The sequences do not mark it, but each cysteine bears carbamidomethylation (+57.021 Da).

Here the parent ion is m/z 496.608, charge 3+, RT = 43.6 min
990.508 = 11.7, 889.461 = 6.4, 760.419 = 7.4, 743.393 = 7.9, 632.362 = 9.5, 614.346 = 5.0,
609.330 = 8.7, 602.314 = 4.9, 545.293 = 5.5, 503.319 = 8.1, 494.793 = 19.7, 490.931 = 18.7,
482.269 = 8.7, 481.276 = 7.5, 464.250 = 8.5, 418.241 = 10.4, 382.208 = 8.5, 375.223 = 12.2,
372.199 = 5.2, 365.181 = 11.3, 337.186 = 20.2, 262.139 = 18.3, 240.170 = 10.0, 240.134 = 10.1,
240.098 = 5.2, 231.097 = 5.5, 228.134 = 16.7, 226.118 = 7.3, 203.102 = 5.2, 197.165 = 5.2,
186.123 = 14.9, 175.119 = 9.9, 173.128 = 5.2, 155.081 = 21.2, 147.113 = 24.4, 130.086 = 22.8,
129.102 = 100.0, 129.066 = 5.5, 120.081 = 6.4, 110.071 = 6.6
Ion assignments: 129.102 (y_1-H2O); 130.086 (y_1-NH3); 147.113 (y_1); 262.139 (y_2); 372.199 (y_6-NH3^2); 375.223 (y_3); 382.208 (b_3-NH3); 481.276 (b_4-NH3); 490.931 (precursor-NH3^3); 503.319 (y_4); 545.293 (y_9^2); 602.314 (y_10^2); 614.346 (y_5-H2O); 632.362 (y_5); 743.393 (y_6-NH3); 760.419 (y_6); 889.461 (y_7); 990.508 (y_8)
What it could be: {"[Carbamyl]-KLNVTEQEKIDK": "99%"}
Elemental formula: C63H110N18O23
Theoretical neutral mass: 1486.7991 Da
Intensity explained: 56%
Protein: Alpha-enolase (ENO1, P06733)
Protein positions: 81-92
Order not fixed by the main ion series: K1-L2

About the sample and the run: Taxonomy: Homo sapiens. The sample: material: cultured cells; fraction: HILIC fraction 14. Enzyme: trypsin. The data were collected using HCD fragmentation.